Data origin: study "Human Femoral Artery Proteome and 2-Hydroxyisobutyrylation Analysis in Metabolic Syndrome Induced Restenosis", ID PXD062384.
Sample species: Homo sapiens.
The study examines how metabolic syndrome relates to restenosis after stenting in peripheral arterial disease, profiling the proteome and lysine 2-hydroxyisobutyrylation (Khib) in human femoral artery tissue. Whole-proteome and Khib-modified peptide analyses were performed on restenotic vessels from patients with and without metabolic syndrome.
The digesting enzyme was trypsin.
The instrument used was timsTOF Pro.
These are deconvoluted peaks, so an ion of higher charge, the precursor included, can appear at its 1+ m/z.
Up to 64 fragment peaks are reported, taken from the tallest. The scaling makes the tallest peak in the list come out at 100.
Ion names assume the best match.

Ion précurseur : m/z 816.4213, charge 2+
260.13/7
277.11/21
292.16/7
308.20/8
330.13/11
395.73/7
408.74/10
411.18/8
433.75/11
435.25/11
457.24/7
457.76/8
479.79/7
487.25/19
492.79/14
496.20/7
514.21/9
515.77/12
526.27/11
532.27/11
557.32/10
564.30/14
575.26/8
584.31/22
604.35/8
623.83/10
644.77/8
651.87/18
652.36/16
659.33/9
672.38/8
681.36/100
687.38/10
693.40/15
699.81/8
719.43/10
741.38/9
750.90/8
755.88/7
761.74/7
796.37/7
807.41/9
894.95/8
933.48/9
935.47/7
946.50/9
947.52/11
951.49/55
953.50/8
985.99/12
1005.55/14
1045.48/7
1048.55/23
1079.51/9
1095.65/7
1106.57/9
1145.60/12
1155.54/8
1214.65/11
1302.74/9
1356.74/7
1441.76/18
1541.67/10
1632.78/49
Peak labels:
mz,ion
277.11,y4
487.25,y6 +PI
584.31,y7 +P
681.36,y8 +P
1005.55,y11 +RPA
651.87,y14++ +PSL
687.38,y15++ +A
330.13,b3 +EEA
514.21,b5 +PS
951.49,b9
1048.55,b10 +P
1145.60,b11 +P
1356.74,y15-NH3
496.20,b5-H2O
933.48,b9-H2O
515.77,b10-H2O++
564.30,b11-H2O++
741.38,b15-H2O++
807.41,precursor-H2O++
292.16,PPP internal
308.20,PPI internal
Ranking:
- EEAPSLRPAPPPISGGG, probability 0.99
Elemental formula: C71H114N20O24; Monoisotopic mass: 1630.8315 Da; Error: -2.1 ppm; Bond coverage: 8 of 16; Protein's organism: Homo sapiens; Precursor neutral mass: 1630.828 Da